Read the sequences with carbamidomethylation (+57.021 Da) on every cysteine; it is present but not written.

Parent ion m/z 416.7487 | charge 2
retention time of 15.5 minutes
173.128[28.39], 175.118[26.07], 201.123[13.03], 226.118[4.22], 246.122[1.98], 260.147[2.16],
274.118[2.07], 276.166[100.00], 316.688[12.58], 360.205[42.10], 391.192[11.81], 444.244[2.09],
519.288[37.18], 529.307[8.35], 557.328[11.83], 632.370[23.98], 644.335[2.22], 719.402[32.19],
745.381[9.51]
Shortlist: {"ISLKDTR": 0.50, "ISIKDTR": 0.50}
The I/L forms fit the peaks equally well.
Neutral mass: 831.483 Da
Fragment annotation for the leading candidate: y1 (175.118); y2 (276.166); y3 (391.192); y4 (519.288); y4^2 (260.147); y5 (632.370); y5^2 (316.688); y6 (719.402); y6^2 (360.205); b2 (201.123); b5 (557.328); a2 (173.128); int. SLKD (444.244)

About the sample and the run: Conditions of this sample: organism: Homo sapiens; material: dental calculus (archaeological); extract: SP3 protein extraction, trypsin digest. Proteolytic enzyme: trypsin. Instrument of acquisition: Q Exactive.